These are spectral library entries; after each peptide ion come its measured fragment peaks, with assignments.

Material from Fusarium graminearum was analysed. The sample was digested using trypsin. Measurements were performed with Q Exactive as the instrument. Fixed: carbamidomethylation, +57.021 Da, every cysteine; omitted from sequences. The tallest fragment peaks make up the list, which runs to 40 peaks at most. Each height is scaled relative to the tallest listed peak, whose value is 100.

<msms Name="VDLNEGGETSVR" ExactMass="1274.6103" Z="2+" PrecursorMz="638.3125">
<mz>169.098 175.120 183.114 187.108 200.140 201.124 211.108 215.103 216.100 226.083 226.156 228.134 229.118 244.093 274.188 328.187 343.161 357.178 361.220 397.210 442.230 456.714 458.190 462.268 571.274 591.313 648.334 705.355 816.383 834.398 844.377 913.414 931.412 948.441 959.408 1044.500 1061.529 1159.521 1176.560 1187.516</mz>
<h>11 15 6 14 4 13 4 36 3 5 4 12 6 10 4 6 5 4 8 5 3 4 3 17 3 7 22 100 7 47 4 4 11 60 4 7 17 4 11 6</h>
<label>"" "y1" "" "a2" "LN-CO internal" "DL-CO internal" "" "b2" "NE-CO internal" "NE-H2O internal" "" "LN internal" "DL internal" "NE internal" "y2" "b3" "DLN internal" "LNE internal" "y3" "" "b4" "" "" "y4" "b5" "y5" "y6" "y7" "y8-H2O" "y8" "" "" "y9-NH3" "y9" "" "y10-NH3" "y10" "y11-NH3" "y11" ""</label>
</msms>
Estimated confidence: high, 99%